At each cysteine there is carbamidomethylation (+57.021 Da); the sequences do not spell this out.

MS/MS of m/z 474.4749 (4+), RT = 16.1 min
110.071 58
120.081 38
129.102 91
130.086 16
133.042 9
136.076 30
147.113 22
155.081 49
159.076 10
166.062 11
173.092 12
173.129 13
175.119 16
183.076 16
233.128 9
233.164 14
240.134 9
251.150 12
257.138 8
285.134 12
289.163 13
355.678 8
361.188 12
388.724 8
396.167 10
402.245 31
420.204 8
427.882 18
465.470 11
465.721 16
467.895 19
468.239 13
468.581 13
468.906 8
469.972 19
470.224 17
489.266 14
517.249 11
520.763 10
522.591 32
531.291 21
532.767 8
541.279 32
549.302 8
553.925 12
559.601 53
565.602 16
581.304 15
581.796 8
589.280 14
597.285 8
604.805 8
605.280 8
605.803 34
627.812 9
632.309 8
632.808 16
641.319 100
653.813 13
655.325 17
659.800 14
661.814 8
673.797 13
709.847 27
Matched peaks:
immonium H	110.07
immonium F	120.08
a2	173.09
y1	175.12
b2-H2O	183.08
internal FH-CO	257.14
internal FH	285.13
y2	289.16
y8+++	361.19
y3	402.25
y10+++	427.88
y7-H2O++	468.24
prec-H2O++++	469.97
prec-NH3++++	470.22
y12+++	522.59
y4	531.29
y8-NH3++	532.77
y8++	541.28
y13+++	565.60
y14+++	589.28
y9-NH3++	597.29
y9++	605.80
y10-H2O++	632.31
y10-NH3++	632.81
y10++	641.32
b11-H2O++	673.80
y11++	709.85
Rank 1: EAEFHAEQREHELNR
Probability: 99%
Competing matches: none found
Modifications: none
Formula: C79H119N27O28
Theoretical neutral mass: 1893.8718 Da
Bonds covered: 11 of 14
Residues the ladder does not order: Q8-H11

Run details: The sample: run type: standard. Ion dissociation was performed by HCD. No biological sample was used; the peptides were synthesised.